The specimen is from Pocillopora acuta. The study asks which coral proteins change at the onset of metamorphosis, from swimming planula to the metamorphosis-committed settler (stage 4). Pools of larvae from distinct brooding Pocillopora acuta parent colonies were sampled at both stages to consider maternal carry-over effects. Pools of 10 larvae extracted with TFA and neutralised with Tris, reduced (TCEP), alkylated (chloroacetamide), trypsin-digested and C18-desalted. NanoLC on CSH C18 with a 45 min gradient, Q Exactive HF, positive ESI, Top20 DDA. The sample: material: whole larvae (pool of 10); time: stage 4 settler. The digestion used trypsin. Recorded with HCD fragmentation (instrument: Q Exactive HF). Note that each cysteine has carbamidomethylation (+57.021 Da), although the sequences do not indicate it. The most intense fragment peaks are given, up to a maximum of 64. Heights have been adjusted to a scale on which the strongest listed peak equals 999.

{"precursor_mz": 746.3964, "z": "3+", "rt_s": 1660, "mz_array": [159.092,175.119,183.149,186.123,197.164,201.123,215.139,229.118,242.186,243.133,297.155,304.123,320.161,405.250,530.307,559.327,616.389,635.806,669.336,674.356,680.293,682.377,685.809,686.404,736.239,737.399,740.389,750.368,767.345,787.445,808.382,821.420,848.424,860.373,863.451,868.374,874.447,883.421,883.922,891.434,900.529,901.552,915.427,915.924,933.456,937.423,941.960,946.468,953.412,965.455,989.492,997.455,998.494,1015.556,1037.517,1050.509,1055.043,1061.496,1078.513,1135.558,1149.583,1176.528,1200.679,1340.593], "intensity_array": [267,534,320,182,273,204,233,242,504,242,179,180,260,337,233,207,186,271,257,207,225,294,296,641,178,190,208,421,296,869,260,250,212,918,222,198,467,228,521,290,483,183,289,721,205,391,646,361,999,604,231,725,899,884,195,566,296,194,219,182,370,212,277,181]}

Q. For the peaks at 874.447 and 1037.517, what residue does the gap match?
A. The gap amounts to 163.070; the matching residue is tyrosine (Y) at residue mass 163.063.

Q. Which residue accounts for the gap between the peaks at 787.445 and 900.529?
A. The spacing comes out at 113.084. That corresponds to leucine or isoleucine (L/I), residue mass 113.084.

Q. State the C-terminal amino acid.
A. R, arginine.

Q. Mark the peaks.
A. 175.119 = y1; 242.186 = b2; 530.307 = y4; 669.336 = b12²⁺; 682.377 = y12²⁺; 686.404 = y6; 740.389 = precursor-H2O³⁺; 787.445 = y7; 874.447 = b8; 891.434 = y16²⁺; 900.529 = y8; 933.456 = y17-NH3²⁺; 941.960 = y17²⁺; 989.492 = y18-H2O²⁺; 998.494 = y18²⁺; 1015.556 = y9; 1037.517 = b9; 1055.043 = y19²⁺; 1200.679 = y11

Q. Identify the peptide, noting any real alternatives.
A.
1. KLLTSSEDYGKDLTGVQNLR (99%)

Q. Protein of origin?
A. SH3 domain-containing protein (pdam_00010730, A0A3M6UK04, Pocillopora damicornis), residues 1716 to 1735; the same sequence is also encoded elsewhere (other genes: 1).

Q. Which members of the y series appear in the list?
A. y1, y4, y6, y7, y8, y9, y11, y12, y16, y17, y18 and y19.

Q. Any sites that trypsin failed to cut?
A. 2: after K1 and K11.

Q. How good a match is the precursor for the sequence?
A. A theoretical m/z of 746.3973 puts the error at -1.1 ppm.